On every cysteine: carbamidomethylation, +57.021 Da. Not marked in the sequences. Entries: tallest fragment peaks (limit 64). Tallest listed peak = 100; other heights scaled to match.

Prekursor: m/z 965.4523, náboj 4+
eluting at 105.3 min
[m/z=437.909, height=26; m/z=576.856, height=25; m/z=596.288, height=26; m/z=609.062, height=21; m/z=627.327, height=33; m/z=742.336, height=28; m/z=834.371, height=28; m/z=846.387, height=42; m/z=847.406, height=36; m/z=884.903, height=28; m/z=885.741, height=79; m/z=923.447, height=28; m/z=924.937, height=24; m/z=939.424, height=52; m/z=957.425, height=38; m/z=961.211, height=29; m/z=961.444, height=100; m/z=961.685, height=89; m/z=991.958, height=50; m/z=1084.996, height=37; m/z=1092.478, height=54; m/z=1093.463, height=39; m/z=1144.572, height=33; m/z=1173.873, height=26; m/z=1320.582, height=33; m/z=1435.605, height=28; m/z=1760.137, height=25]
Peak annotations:
1092.48 → y10
991.96 → y18++
1085.00 → y19++
627.33 → b5
1320.58 → y12
1435.61 → y13
834.37 → y7
596.29 → b10++
Sequence: KVDHFHANNQYQHAWPLLSHDDLGNSDQSNNTR
ID confidence: fairly confident
Alternatives: none found
Mods: none
Formula: C165H240N54O55
Matched intensity: 27%
Backbone bonds with an ion: 8 of 32
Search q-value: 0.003

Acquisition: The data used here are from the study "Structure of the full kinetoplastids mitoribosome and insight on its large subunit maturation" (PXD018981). The study's record names Leishmania tarentolae and Trypanosoma cruzi cruzi. The proteins underwent trypsin digestion. The experiment used Q Exactive as its mass spectrometer.